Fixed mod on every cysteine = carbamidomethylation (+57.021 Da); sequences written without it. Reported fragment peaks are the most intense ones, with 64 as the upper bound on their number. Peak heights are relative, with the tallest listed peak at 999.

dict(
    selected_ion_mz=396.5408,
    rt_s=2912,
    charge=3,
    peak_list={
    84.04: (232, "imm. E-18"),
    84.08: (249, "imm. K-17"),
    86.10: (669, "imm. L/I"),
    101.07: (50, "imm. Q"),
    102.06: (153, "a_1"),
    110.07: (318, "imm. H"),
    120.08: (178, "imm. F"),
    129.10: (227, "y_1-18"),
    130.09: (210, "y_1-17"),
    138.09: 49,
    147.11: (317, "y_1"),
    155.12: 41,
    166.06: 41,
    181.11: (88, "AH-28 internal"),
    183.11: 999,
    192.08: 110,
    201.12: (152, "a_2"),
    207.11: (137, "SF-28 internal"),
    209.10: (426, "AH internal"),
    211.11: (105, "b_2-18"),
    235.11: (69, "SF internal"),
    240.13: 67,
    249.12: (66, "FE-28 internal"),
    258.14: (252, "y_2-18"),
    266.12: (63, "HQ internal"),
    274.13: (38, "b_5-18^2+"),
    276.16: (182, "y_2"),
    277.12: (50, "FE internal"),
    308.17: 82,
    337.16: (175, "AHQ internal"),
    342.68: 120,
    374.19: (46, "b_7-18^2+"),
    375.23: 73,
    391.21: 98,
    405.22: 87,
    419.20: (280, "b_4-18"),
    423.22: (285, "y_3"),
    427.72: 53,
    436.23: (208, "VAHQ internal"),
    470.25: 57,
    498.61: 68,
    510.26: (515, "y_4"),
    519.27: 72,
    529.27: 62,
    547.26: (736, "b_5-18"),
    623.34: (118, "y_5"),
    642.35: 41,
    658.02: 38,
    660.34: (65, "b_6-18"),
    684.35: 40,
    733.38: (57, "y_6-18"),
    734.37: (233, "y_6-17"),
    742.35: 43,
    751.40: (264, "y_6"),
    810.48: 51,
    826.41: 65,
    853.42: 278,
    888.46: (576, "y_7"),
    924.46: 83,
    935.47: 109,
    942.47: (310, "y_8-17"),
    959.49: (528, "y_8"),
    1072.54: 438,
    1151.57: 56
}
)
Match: EVAHQLSFEK [very high, 99%]
Modified residues: none; Molecular formula: C53H82N14O17; Monoisotopic mass: 1186.5982 Da; Error: +2.0 ppm; Backbone bonds with an ion: 8 of 9; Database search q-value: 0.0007; Neutral mass: 1186.601 Da

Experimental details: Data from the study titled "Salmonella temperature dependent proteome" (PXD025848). The sample material stems from Salmonella enterica subsp. enterica serovar Typhimurium str. 14028S. Recorded for this sample: strain: 14028s (NCTC 12023); genotype: wild type; material: whole cell lysate; treatment: growth temperature 20 °C; medium: LB medium. enzyme=trypsin. Mass spectrometer: Q Exactive.